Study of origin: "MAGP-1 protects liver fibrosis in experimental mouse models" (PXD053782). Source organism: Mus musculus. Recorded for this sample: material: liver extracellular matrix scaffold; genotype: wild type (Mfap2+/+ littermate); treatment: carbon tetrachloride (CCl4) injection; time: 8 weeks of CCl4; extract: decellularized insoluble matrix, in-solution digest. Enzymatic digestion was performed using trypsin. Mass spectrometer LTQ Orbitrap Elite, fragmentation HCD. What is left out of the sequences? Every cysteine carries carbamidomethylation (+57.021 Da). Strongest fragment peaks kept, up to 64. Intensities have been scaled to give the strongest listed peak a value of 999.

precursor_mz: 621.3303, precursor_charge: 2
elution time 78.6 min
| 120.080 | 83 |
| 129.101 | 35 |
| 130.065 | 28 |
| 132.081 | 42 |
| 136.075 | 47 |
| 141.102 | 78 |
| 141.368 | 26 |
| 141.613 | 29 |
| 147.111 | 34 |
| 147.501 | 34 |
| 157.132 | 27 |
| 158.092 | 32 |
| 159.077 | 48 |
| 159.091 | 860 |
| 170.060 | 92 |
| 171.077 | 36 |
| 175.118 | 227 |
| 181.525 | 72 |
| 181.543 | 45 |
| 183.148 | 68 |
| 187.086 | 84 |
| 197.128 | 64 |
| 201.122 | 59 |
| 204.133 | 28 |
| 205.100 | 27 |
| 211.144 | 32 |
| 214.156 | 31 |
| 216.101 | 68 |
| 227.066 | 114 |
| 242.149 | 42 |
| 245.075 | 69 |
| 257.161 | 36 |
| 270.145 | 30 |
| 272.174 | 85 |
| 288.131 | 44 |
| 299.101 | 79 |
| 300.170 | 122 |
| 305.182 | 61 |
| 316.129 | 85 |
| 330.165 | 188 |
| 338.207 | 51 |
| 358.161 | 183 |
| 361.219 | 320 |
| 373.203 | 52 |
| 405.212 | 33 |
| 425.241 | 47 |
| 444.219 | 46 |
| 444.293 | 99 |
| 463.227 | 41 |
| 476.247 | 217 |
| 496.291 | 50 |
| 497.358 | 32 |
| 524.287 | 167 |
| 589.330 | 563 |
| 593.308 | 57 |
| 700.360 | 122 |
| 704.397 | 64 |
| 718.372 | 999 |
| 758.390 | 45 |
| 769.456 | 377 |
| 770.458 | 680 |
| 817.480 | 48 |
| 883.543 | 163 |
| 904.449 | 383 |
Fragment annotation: y6 718.372, Imm-W 159.091, y5 589.330, y7 904.449, y3 361.219, y1 175.118, y4 476.247, int(ELD) 358.161, b4 524.287, y6-H2O 700.360, int(LW) 300.170, int(WE) 316.129, int(LW-CO) 272.174, a2 197.128, b3 338.207, a4 496.291, y7-NH3++ 444.219, y2-NH3 257.161, y1-NH3 158.092
Peptide: (pyro)-QILWELDSVR
Certainty: very high
Modifications: cyclisation to pyroglutamate on the N-terminus; Theoretical neutral mass: 1240.6452 Da; Error: +0.7 ppm; Share of listed intensity explained: 57%; Bond coverage: 6 of 9; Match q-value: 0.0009; Protein's organism: Mus musculus; Precursor neutral mass: 1240.646 Da